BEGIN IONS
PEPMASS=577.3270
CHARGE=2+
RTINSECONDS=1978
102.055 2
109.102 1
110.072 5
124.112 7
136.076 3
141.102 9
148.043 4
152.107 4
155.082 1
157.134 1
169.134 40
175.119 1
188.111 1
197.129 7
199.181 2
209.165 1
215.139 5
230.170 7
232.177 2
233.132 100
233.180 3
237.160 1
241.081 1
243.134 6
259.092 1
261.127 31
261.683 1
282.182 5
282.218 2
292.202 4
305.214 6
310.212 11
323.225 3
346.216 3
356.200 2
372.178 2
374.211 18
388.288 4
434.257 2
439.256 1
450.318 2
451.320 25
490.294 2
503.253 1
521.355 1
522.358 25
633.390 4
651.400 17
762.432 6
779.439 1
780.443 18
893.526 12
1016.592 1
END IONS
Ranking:
1. M[Oxidation]IIEEAK[TMTpro]	leaning
2. M[Oxidation]LLEEAK[TMTpro]	doubtful
Annotation (best match): 451.320 [y1] | 522.358 [y2] | 651.400 [y3] | 780.443 [y4] | 893.526 [y5] | 261.127 [b2] | 374.211 [b3] | 503.253 [b4] | 633.390 [y3-H2O] | 762.432 [y4-H2O] | 197.129 [b2-CH4SO] | 310.212 [b3-CH4SO] | 356.200 [b3-H2O] | 439.256 [b4-CH4SO] | 233.132 [a2] | 346.216 [a3] | 215.139 [int IE-CO] | 241.081 [int EE-H2O] | 243.134 [int IE] | 259.092 [int EE] | 372.178 [int IEE] | 102.055 [immonium E] | 305.214 [intact tag]

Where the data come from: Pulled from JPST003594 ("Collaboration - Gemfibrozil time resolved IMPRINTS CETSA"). The sample comes from Homo sapiens. The sample: strain: PC3; fraction: 18. Digestion of the proteins employed trypsin. Instrument: Q Exactive, HCD.